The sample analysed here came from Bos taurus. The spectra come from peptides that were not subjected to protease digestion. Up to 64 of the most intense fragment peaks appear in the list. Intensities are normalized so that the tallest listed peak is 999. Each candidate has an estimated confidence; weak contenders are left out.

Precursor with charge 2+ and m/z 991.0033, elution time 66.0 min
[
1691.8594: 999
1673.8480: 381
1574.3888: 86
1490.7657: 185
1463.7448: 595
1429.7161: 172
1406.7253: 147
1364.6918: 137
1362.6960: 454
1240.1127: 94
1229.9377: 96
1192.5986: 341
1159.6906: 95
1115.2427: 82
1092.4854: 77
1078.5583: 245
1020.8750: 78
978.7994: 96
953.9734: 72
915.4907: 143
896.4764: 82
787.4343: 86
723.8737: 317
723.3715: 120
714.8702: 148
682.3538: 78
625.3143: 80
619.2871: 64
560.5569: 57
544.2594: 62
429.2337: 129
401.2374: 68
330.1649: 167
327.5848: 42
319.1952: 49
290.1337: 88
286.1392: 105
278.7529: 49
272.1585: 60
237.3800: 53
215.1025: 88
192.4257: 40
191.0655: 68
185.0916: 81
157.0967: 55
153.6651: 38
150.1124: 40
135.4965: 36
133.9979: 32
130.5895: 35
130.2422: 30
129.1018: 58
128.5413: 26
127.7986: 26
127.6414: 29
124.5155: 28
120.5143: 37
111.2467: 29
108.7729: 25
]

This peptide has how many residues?
Number of residues: 18.

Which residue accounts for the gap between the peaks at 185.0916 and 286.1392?
Gap of 101.0476 observed, consistent with residue mass 101.0477 for threonine (T).

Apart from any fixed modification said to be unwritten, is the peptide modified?
The answer is no.

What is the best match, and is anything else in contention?
SPTPYKIQYNGLTLDVDG
Conf.: high, 99%

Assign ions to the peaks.
a2 (157.0967), b2 (185.0916), y2 (191.0655), internal DV (215.1025), internal GLT (272.1585), b3 (286.1392), y3 (290.1337), internal TLD (330.1649), internal TLDV (429.2337), y6 (619.2871), b11^2 (625.3143), b13-18^2 (723.3715), b13-17^2 (723.8737), b7 (787.4343), b8 (915.4907), b9 (1078.5583), b10 (1192.5986), b12 (1362.6960), b13 (1463.7448), b15-18 (1673.8480), b15 (1691.8594)

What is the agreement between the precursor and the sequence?
The theoretical m/z is 990.9993, which gives an error of +4.0 ppm.